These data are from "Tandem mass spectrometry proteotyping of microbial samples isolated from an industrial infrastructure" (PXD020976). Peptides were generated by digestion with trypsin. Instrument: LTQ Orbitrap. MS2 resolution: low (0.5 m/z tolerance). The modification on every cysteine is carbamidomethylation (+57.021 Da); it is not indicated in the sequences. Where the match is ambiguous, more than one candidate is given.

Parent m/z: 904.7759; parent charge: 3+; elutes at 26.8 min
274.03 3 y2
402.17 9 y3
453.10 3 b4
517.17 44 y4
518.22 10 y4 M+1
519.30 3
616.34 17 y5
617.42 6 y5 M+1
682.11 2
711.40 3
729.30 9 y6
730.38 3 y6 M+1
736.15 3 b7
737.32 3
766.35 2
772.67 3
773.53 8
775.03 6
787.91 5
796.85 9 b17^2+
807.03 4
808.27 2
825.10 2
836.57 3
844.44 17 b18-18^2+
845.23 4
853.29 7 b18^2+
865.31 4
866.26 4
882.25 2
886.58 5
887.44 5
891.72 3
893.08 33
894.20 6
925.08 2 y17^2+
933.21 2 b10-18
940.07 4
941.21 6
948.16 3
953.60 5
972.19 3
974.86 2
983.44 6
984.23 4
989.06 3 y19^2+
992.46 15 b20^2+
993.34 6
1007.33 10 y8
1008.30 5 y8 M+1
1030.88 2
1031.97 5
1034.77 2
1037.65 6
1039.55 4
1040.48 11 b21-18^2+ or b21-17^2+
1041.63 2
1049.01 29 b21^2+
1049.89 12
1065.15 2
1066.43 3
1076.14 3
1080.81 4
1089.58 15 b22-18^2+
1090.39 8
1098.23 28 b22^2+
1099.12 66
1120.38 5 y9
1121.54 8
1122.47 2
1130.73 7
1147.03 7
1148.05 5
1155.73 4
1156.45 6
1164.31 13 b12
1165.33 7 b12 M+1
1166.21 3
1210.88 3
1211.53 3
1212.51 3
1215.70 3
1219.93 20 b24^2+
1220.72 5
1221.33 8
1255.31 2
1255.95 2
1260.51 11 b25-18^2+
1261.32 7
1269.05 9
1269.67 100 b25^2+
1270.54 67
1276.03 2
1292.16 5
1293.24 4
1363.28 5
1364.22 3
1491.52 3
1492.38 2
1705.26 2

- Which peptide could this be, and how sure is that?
  YTTSPADAGSNVGAAQTLDYLVDQVR, 99%

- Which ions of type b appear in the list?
  b4, b7, b12, b17, b18, b20, b21, b22, b24 and b25.

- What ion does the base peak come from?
  m/z 1269.67 represents b25^2+, namely the first 25 residues (YTTSPADAGSNVGAAQTLDYLVDQV), charge 2+.

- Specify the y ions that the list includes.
  y2, y3, y4, y5, y6, y8, y9, y17 and y19.